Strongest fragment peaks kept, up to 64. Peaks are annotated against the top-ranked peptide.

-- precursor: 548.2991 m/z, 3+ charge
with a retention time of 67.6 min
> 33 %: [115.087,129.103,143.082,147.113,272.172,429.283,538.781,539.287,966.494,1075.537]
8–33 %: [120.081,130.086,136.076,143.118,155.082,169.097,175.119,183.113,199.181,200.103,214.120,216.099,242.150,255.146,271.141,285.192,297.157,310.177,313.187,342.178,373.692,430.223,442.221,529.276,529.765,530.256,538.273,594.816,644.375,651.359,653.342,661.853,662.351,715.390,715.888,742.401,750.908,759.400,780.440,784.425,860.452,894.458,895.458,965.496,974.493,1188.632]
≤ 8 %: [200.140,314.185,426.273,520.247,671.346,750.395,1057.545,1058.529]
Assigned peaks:
147.113 y1 +K
759.400 y6
860.452 y7 +T
974.493 y8 +N
1075.537 y9 +T
538.273 y9²⁺
1188.632 y10 +I
594.816 y10²⁺
651.359 y11²⁺ +L
715.390 y13²⁺ +GA
750.908 y14²⁺ +A
143.082 b2 +AA
214.120 b3 +A
271.141 b4 +G
342.178 b5 +A
129.103 y1-H2O
130.086 y1-NH3
529.765 y9-NH3²⁺
742.401 y14-NH3²⁺
115.087 a2
314.185 a5
200.103 int. AAG
242.150 int. GAL
313.187 int. AGAL
715.888 y13²⁺ M+1
Peptide call: AAAGALITNTNSQPK[+58.0055]K
Reliability: fair, 70%

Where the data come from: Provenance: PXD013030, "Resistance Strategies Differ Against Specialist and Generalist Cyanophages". The sample: organism: Synechococcus; treatment: cyanophage infection. The protein sample was treated with trypsin for digestion. Setup: Q Exactive, HCD.